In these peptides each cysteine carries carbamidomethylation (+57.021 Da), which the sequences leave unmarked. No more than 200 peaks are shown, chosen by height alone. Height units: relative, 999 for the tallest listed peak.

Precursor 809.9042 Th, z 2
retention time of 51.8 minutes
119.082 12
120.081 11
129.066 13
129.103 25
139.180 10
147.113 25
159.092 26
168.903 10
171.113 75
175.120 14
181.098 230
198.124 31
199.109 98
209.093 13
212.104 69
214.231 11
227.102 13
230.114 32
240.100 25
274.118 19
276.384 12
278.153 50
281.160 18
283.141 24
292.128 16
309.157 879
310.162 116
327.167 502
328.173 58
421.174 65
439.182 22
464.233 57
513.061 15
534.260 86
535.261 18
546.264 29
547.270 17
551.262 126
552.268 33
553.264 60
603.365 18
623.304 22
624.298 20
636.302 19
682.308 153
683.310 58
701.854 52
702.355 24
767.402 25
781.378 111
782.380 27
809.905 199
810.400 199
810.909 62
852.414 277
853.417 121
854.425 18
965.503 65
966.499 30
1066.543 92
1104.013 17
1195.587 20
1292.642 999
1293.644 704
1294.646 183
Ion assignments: y1 +K at 147.113 | y2 +M at 278.153 | y3 +W at 464.233 | y4 +S at 551.262 | y5 +M at 682.308 | y6 +V at 781.378 | y7 +A at 852.414 | y8 +I at 965.503 | y9 +T at 1066.543 | y10 +E at 1195.587 | y11 +P at 1292.642 | b2 +PT at 199.109 | b3 +Q at 327.167 | b5 +PE at 553.264 | b7 +TI at 767.402 | y1-H2O at 129.103 | y12-H2O²⁺ at 701.854 | b2-H2O at 181.098 | b3-H2O at 309.157 | b6-H2O at 636.302 | a2 at 171.113 | parent²⁺ at 809.905 | int. PE-H2O at 209.093 | int. TQ-H2O at 212.104 | int. PE at 227.102 | int. TQ at 230.114 | int. SW at 274.118 | immonium W at 159.092 | b3-H2O+i at 310.162 | b3+i at 328.173 | y4+i at 552.268 | y5+i at 683.310 | y12-H2O²⁺+i at 702.355 | y6+i at 782.380 | parent²⁺+i at 810.400 | parent²⁺+2i at 810.909 | y7+i at 853.417 | y7+2i at 854.425 | y8+i at 966.499 | y11+i at 1293.644 | y11+2i at 1294.646
Possible peptides: {"PTQPETIAVMSWMK": "99%"}
Modified residues: none
Monoisotopic mass: 1617.7895 Da
Precursor error: +2.7 ppm
Explained intensity: 92%
Backbone bonds with an ion: 12 of 13
Protein's organism: Homo sapiens
Order not fixed by the main ion series: P1-T2

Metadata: The sample was sourced from Homo sapiens. The technique used to fragment the peptides was HCD.